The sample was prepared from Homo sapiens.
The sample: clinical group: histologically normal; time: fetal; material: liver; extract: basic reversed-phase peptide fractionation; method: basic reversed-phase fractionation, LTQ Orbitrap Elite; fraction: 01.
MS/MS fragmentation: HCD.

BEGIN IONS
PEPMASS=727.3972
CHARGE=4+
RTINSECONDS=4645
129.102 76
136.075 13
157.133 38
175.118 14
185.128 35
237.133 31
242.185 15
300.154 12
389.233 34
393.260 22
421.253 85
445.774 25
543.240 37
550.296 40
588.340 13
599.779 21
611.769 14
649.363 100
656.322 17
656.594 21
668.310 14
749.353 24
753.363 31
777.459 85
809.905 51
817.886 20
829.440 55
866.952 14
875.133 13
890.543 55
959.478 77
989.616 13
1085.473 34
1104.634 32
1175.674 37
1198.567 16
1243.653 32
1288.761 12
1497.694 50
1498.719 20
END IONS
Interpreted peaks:
ion	m/z
y1	175.118
y4	550.296
y5	649.363
y6	777.459
y6^2	389.233
y7	890.543
y7^2	445.774
y8	989.616
y9	1104.634
y10	1175.674
y10^2	588.340
y11	1288.761
y22^3	875.133
y22^4	656.594
b2	185.128
b4	421.253
b13^2	753.363
b14^2	809.905
b17^2	959.478
b22^2	1243.653
b22^3	829.440
a2	157.133
a4	393.260
int(VH)	237.133
int(LK)	242.185
int(LAD)	300.154
Proposed peptide: ALVHPDLDRETEEILADVLKVEVFR 0.99
PTMs: none | Error: +1.6 ppm | Intensity explained: 73% | Taxon: Homo sapiens | Order not fixed by the main ion series: A1-L2, P5-E13, V23-F24